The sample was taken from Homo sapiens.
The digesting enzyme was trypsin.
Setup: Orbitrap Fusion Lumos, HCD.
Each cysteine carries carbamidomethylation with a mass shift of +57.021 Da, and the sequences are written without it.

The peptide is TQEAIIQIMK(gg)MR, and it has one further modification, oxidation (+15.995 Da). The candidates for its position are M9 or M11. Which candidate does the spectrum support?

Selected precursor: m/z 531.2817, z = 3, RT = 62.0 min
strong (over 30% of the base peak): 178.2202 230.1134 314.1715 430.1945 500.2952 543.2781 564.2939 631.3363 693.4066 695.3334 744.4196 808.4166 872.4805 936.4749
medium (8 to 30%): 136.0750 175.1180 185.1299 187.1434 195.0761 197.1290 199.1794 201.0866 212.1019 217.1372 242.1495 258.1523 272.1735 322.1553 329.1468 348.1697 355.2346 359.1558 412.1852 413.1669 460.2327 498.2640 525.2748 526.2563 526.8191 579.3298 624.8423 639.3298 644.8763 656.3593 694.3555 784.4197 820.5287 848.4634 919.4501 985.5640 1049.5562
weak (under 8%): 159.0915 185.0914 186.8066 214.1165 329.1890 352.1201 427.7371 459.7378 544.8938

With the modification on M11 there is a fit to y2 at 322.1553 and y3 at 564.2939; with it on M9 there is not. The modification is placed on M11, which gives TQEAIIQIMK(gg)M(ox)R.

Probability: 99%
Peak labels: 175.1180 y1, 322.1553 y2, 564.2939 y3, 695.3334 y4, 348.1697 y4(2+), 808.4166 y5, 936.4749 y6, 1049.5562 y7, 230.1134 b2, 359.1558 b3, 430.1945 b4, 543.2781 b5, 656.3593 b6, 784.4197 b7, 500.2952 y3-64, 631.3363 y4-64, 744.4196 y5-64, 872.4805 y6-64, 919.4501 y6-17, 460.2327 y6-17(2+), 985.5640 y7-64, 212.1019 b2-18, 412.1852 b4-18, 413.1669 b4-17, 526.2563 b5-17, 639.3298 b6-17, 185.1299 AI internal, 201.0866 EA internal, 242.1495 IQ internal, 314.1715 EAI internal, 329.1468 QEA internal, 355.2346 IIQ internal